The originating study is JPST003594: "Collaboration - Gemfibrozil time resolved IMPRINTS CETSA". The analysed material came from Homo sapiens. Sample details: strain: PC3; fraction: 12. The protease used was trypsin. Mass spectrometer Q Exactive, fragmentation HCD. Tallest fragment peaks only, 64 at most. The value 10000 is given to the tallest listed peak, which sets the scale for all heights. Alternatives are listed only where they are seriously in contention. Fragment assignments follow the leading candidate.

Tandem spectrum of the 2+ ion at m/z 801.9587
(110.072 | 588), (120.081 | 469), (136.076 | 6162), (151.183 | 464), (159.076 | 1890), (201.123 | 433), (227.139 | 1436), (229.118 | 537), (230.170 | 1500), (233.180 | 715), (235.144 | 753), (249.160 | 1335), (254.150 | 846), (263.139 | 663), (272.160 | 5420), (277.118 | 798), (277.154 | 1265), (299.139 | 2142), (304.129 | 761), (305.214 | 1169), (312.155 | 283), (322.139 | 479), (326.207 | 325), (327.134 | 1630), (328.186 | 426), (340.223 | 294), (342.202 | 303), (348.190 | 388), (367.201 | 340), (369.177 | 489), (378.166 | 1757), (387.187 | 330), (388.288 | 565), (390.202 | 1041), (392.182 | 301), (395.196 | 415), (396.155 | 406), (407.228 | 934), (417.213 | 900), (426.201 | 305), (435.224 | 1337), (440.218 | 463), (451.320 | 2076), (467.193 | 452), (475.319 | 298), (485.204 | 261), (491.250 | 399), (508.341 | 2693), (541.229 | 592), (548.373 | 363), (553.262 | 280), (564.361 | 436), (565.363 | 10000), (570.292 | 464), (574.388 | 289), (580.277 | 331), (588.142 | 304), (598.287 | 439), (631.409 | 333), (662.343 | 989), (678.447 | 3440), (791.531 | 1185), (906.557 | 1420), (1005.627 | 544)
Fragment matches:
451.320 y1
508.341 y2
565.363 y3
678.447 y4
791.531 y5
906.557 y6
1005.627 y7
159.076 b2
272.160 b3
435.224 b4
598.287 b5
254.150 b3-H2O
417.213 b4-H2O
580.277 b5-H2O
407.228 a4
570.292 a5
201.123 int. DL-CO
229.118 int. DL
235.144 int. YV-CO
249.160 int. LY-CO
263.139 int. YV
277.154 int. LY
299.139 int. YY-CO
327.134 int. YY
328.186 int. VDL
342.202 int. DLI
348.190 int. ALY
378.166 int. YVD
426.201 int. YYV
440.218 int. LYY
491.250 int. YVDL
541.229 int. YYVD
136.076 Y immonium
305.214 intact tag
Interpretation: SALYYVDLIGGK(+304.21)
Assignment confidence: firm, 99%
Intensity explained: 77%
Bonds covered: 10 of 11
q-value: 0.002
Precursor neutral mass: 1601.903 Da
Order taken from the database: S1-A2